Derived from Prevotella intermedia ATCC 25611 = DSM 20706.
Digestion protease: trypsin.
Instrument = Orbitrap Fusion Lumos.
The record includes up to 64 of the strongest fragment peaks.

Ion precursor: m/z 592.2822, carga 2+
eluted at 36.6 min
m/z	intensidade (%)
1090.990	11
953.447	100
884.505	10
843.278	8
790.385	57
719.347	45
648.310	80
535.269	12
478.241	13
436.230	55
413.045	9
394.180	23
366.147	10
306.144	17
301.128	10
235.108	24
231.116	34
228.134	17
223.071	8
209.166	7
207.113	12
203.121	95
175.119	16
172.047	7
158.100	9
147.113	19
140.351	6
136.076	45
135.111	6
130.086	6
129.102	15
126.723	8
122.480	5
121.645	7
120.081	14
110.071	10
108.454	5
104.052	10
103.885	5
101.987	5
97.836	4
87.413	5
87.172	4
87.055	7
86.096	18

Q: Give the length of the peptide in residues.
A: It has 11 residues.

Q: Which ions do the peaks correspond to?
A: immonium M (104.052), immonium F (120.081), immonium Y (136.076), y1 (175.119), a2 (203.121), int(YA-CO) (207.113), b2 (231.116), int(YA) (235.108), int(YAA) (306.144), b3 (394.180), y4 (436.230), y6 (648.310), y7 (719.347), y8 (790.385), y9 (953.447)

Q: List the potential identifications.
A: MVYAAPDFGGR
ID confidence: 99%